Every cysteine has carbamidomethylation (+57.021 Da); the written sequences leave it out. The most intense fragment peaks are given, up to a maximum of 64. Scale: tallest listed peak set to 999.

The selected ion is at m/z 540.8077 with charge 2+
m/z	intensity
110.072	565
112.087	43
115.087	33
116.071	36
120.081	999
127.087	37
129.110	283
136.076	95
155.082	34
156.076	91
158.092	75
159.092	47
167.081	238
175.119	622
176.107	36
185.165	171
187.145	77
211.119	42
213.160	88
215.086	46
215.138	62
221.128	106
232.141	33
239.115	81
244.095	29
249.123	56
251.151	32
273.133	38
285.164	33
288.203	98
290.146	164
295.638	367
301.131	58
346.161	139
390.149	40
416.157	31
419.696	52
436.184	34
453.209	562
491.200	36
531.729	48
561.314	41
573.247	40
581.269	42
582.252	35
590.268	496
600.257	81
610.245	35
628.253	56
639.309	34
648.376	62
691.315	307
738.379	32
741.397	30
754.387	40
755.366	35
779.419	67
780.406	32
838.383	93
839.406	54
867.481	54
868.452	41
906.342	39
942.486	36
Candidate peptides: no confident match
Observed mass: 1079.601 Da

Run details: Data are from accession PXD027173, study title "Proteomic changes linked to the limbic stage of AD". Taxon: Homo sapiens. The digesting enzyme was trypsin. How were the spectra acquired? On Q Exactive HF, using HCD.